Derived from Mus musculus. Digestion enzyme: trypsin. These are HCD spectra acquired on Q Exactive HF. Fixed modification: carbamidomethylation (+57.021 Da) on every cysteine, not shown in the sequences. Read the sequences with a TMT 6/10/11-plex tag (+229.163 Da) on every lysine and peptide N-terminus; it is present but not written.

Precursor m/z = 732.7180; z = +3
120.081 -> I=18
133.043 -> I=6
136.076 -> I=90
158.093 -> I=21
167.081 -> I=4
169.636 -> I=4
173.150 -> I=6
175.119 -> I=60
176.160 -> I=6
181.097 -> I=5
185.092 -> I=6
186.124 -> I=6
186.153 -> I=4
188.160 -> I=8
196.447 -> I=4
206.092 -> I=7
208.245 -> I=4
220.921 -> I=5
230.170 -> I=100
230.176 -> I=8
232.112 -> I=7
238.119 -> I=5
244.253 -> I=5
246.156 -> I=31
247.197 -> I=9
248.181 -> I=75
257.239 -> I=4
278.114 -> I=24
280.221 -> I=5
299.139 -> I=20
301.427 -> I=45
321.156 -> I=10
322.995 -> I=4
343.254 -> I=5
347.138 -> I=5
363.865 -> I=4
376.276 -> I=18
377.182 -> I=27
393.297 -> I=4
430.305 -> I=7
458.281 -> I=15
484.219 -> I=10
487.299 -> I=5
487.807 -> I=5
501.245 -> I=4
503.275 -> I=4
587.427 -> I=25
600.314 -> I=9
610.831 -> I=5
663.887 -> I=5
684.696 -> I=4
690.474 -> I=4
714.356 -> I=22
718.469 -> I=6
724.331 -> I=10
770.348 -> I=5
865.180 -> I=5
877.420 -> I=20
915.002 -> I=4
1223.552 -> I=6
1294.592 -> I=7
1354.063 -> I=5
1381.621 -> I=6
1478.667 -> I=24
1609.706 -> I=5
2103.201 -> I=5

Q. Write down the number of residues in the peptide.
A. A total of 14 residues.

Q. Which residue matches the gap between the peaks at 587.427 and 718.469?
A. A residue mass of 131.040, that of methionine (M), matches the observed gap of 131.042.

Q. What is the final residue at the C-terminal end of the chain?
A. Arginine, written R.

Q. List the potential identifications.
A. KMPSASCVYNVYYR (0.99)

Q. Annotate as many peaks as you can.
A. C(cam) immonium (133.04); Y immonium (136.08); y1-NH3 (158.09); y1 (175.12); cleaved tag (230.17); y2-NH3 (321.16); internal SCV (347.14); internal VYN (377.18); y3-NH3 (484.22); b5++ (487.30); y3 (501.25); b1 (587.43); y4 (600.31); b7++ (610.83); a2 (690.47); y5 (714.36); b2 (718.47); y6 (877.42); y9 (1223.55); y10 (1294.59); y11 (1381.62); y12 (1478.67); y13 (1609.71)

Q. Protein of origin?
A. Sortilin-related receptor (Sorl1, O88307), residues 1580 to 1593.

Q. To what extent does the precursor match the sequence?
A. The error is +2.2 ppm, given a calculated m/z of 732.7164.